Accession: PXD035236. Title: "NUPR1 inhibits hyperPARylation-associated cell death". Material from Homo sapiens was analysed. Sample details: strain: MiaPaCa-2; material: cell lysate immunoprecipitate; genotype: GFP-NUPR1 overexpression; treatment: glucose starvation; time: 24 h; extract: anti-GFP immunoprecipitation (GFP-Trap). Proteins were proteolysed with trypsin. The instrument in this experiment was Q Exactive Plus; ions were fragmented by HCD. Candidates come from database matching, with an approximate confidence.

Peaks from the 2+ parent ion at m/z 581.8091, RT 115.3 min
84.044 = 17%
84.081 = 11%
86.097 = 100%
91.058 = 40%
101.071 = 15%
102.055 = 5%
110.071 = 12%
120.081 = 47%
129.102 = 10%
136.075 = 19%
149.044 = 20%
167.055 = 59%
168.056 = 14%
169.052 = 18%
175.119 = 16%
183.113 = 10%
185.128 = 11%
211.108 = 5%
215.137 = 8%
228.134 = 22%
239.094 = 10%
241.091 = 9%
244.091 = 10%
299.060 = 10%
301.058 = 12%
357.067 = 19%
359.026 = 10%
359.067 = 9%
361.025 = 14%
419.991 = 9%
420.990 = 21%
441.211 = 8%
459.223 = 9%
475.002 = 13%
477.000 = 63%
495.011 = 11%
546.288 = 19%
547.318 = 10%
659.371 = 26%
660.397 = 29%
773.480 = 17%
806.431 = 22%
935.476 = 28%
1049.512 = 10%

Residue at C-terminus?
The residue is arginine (R).

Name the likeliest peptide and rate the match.
LNEFLELER
Est. probability: 0.99

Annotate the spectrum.
175.12 -> y1+, 546.29 -> y4+, 659.37 -> y5+, 806.43 -> y6+, 935.48 -> y7+, 1049.51 -> y8+, 228.13 -> b2+, 211.11 -> b2-NH3+, 84.04 -> imm E-H2O, 86.10 -> imm L/I, 102.06 -> imm E, 120.08 -> imm F

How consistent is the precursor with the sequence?
Calculated m/z 581.8088 implies an error of +0.6 ppm.

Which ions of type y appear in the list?
y1, y4, y5, y6, y7 and y8.

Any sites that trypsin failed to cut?
Zero.